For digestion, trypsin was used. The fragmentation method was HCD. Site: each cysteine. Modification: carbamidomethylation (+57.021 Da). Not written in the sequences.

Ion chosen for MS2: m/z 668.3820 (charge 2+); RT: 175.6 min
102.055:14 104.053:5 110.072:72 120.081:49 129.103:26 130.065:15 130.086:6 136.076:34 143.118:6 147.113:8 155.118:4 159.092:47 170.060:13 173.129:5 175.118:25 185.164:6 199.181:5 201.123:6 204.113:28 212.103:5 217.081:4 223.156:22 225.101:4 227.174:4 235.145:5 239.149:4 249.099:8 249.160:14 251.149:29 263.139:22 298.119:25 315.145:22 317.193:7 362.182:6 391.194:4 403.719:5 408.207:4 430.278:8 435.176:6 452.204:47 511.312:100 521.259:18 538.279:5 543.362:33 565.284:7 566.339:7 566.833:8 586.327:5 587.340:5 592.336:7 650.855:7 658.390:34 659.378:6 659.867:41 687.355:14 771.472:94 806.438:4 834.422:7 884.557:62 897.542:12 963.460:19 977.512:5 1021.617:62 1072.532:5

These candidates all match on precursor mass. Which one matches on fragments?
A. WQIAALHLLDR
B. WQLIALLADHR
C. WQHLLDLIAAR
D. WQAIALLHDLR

Candidate C, WQHLLDLIAAR. Matched b and y ions: 4 for A, 4 for B, 12 for C and 4 for D.

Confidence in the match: near certain, 99%
Peak annotations: 110.072 -> imm(H) | 159.092 -> imm(W) | 175.118 -> y1 | 199.181 -> LL-CO internal | 223.156 -> HL-CO internal | 227.174 -> LL internal | 251.149 -> HL internal | 298.119 -> b2-NH3 | 315.145 -> b2 | 317.193 -> y3 | 430.278 -> y4 | 435.176 -> b3-NH3 | 452.204 -> b3 | 511.312 -> y9^2+ | 543.362 -> y5 | 565.284 -> b4 | 566.339 -> y10-H2O^2+ | 566.833 -> y10-NH3^2+ | 658.390 -> y6 | 659.378 -> p-H2O^2+ | 659.867 -> p-NH3^2+ | 771.472 -> y7 | 884.557 -> y8 | 1021.617 -> y9